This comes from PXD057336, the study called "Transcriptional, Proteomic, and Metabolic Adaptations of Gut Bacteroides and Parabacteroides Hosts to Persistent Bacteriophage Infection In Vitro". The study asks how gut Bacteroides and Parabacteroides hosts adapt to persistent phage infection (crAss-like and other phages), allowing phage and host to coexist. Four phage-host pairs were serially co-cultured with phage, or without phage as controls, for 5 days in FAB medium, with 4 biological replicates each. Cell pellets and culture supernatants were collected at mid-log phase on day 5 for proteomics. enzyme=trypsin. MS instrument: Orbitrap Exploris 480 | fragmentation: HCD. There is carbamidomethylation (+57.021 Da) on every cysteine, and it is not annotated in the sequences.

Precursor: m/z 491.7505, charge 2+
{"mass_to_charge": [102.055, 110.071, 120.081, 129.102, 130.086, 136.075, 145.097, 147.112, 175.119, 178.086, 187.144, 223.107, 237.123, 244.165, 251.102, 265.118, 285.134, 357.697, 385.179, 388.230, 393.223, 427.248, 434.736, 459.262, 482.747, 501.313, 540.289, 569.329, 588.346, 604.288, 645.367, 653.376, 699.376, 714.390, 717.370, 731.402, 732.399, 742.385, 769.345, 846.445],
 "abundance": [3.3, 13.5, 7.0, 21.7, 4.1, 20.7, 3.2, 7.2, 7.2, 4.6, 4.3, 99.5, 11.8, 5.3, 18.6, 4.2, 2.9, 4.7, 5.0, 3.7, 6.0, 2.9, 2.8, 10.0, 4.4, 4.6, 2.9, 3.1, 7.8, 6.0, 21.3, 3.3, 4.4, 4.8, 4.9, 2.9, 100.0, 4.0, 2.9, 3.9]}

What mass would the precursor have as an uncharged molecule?
Using (m/z − 1.00728) × 2, the mass is 981.486 Da.

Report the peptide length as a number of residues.
9 residues.

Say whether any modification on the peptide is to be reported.
None to report.

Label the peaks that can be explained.
175.119: y1 +R, 388.230: y3 +NV, 501.313: y4 +L, 588.346: y5 +S, 645.367: y6 +G, 732.399: y7 +S, 251.102: b2 +SY, 714.390: y7-H2O, 357.697: y7-H2O²⁺, 223.107: a2, 482.747: prec-H2O²⁺, 136.075: Y immonium

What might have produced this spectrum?
SYSGSLNVR
Match confidence: high, 99%
Alternatives: n/a